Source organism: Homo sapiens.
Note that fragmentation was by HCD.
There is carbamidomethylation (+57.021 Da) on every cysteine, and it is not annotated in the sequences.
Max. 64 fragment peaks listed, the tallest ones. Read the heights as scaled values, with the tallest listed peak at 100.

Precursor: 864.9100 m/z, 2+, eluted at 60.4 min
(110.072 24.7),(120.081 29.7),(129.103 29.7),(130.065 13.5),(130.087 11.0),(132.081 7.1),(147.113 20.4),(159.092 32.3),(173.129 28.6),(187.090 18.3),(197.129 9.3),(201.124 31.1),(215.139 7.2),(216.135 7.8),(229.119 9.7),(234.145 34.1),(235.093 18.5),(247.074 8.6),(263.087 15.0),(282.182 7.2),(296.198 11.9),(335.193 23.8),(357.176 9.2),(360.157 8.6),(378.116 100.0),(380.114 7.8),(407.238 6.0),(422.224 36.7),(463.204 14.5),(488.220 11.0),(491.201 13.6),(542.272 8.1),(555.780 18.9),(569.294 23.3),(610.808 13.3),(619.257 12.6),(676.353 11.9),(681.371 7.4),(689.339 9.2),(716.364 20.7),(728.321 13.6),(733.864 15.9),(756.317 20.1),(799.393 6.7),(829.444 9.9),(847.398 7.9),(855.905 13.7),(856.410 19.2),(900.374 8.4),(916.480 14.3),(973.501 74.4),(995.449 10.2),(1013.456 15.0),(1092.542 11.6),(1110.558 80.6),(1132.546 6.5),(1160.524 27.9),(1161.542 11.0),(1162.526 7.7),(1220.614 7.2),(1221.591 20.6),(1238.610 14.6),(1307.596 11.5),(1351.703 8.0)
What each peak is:
ion	m/z
y1 +K	147.113
y2 +S	234.145
y3 +T	335.193
y4 +S	422.224
y5 +F	569.294
y6 +F	716.364
y7 +L	829.444
y8 +S	916.480
y9 +G	973.501
y10 +H	1110.558
y10^2	555.780
y11 +Q	1238.610
y12 +L	1351.703
y12^2	676.353
y13^2 +D	733.864
y14^2 +M	799.393
b2 +MM	263.087
b3 +D	378.116
b4 +L	491.201
b5 +Q	619.257
b6 +H	756.317
b8 +GS	900.374
b9 +L	1013.456
b10 +F	1160.524
b11 +F	1307.596
y1-H2O	129.103
y1-NH3	130.087
y2-H2O	216.135
y10-H2O	1092.542
y11-H2O	1220.614
y11-NH3	1221.591
y11-H2O^2	610.808
b9-H2O	995.449
a2	235.093
a4	463.204
a6	728.321
precursor-H2O^2	855.905
internal-SL-CO	173.129
internal-SL	201.124
internal-DL	229.119
internal-MD	247.074
internal-DLQ	357.176
internal-MDL	360.157
internal-MDLQ	488.220
immonium H	110.072
immonium F	120.081
precursor-H2O^2 isotope	856.410
Candidate peptides:
  MMDLQHGSLFFSTSK	firm
PTMs: none; Precursor error: +2.5 ppm; Species: Homo sapiens; Measured neutral mass: 1727.805 Da; Residues whose order the peaks leave open: none